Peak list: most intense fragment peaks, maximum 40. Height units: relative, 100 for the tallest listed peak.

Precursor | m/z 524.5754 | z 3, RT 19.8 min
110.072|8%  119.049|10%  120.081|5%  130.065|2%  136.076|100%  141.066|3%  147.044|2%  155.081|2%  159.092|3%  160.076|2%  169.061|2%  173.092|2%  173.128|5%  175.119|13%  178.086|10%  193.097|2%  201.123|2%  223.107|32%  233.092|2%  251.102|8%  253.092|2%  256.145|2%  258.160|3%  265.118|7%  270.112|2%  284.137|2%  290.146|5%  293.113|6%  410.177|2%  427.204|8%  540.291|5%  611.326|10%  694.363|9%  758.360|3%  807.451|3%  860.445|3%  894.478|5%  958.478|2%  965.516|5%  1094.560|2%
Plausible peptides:
  YSYEASLM[+15.9949]ALHDR: 99%
Monoisotopic mass: 1570.7086 Da
Precursor error: -2.7 ppm
Share of listed intensity explained: 81%
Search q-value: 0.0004
Order taken from the database: Y1-S2, Y3-A5, S6-L7
Labelled peaks: immonium H 110.072, immonium Y 136.076, int SL-CO 173.128, y1 175.119, int SL 201.123, a2 223.107, b2-H2O 233.092, b2 251.102, int HD 253.092, int YE-CO 265.118, y2 290.146, int YE 293.113, y3-NH3 410.177, y3 427.204, y4 540.291, y5 611.326, y6-CH4SO 694.363, y6 758.360, y7-CH4SO 807.451, y8-CH4SO 894.478, y8 958.478, y9-CH4SO 965.516, y10-CH4SO 1094.560

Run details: For digestion, trypsin was used. Precursor fragmentation: HCD.